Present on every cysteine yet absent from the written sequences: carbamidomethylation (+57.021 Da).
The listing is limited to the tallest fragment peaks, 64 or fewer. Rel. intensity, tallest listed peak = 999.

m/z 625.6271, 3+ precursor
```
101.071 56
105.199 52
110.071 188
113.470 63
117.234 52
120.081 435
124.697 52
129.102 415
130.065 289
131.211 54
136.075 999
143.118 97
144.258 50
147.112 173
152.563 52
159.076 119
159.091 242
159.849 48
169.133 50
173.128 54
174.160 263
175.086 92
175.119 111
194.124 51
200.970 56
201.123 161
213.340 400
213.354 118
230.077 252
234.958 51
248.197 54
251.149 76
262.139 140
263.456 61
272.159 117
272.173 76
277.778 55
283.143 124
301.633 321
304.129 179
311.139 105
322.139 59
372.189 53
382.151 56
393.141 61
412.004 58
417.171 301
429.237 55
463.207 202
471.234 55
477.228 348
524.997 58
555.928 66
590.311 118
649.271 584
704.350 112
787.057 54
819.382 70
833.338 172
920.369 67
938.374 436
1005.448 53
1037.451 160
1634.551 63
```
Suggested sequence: DNYIHINWDNISQDK (near certain, 99%)
PTMs: none | Chemical formula: C82H119N23O28 | Monoisotopic mass: 1873.8595 Da | Mass error: -0.0 ppm | Intensity explained: 35% | Bond coverage: 10 of 14 | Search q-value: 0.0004 | Precursor neutral mass: 1873.859 Da | Order taken from the database: D1-N2, I4-H5, I6-N7, S12-Q13
Marked peaks: [(147.112, "y1"), (262.139, "y2"), (477.228, "y4"), (590.311, "y5"), (704.350, "y6"), (819.382, "y7"), (1005.448, "y8"), (230.077, "b2"), (393.141, "b3"), (322.139, "b5^2+"), (129.102, "y1-H2O"), (372.189, "y3-H2O"), (101.071, "imm Q"), (110.071, "imm H"), (136.075, "imm Y"), (159.091, "imm W")]

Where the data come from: The material is from Xenopus laevis. Experimental condition: material: calvaria bone (frontoparietal); time: stage NF60 (metamorphic tadpole). The protease used was trypsin. Acquired on Q Exactive HF-X. These are deconvoluted peaks, so an ion of higher charge, the precursor included, can appear at its 1+ m/z.